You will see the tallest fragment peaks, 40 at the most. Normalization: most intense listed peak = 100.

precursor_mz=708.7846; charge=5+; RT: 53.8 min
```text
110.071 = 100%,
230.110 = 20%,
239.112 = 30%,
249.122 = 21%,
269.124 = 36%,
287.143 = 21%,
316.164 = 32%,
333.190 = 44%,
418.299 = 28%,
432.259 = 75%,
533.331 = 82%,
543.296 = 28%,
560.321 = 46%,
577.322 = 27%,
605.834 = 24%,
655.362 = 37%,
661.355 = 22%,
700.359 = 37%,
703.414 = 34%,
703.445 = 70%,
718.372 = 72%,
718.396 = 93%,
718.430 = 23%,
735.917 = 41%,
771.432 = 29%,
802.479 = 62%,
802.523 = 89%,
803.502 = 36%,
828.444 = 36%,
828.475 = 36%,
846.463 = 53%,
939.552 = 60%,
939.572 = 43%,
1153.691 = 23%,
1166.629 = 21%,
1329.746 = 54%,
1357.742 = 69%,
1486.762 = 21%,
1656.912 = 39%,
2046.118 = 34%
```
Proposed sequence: [iTRAQ8plex]-IDLGVHVDGFIANVAHTFVVDVAQGTQVTGR
P(correct): 0.90
Runners-up: none in contention
Formula: C151[13C]7H251N44[15N]O47
Bonds covered: 14 of 30
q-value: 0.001
Neutral mass: 3538.887 Da
Matched peaks:
110.071,imm H
239.112,internal HT
249.122,internal TF
316.164,y3-NH3
333.190,y3
418.299,b1
432.259,y4
533.331,b2
543.296,y5-NH3
560.321,y5
577.322,b8^2
605.834,b9^2
661.355,y6
718.396,y7
735.917,b11^2
771.432,b12^2
828.444,b13^2
939.552,b6
1329.746,a10
1357.742,b10
2046.118,b17-H2O

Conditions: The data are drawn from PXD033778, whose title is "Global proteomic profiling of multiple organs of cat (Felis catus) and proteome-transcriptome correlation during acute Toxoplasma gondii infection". The biological source of the sample is Felis catus. Experimental condition: time: 7 days post-infection. Peptides were generated by digestion with trypsin. Source instrument: TripleTOF 5600.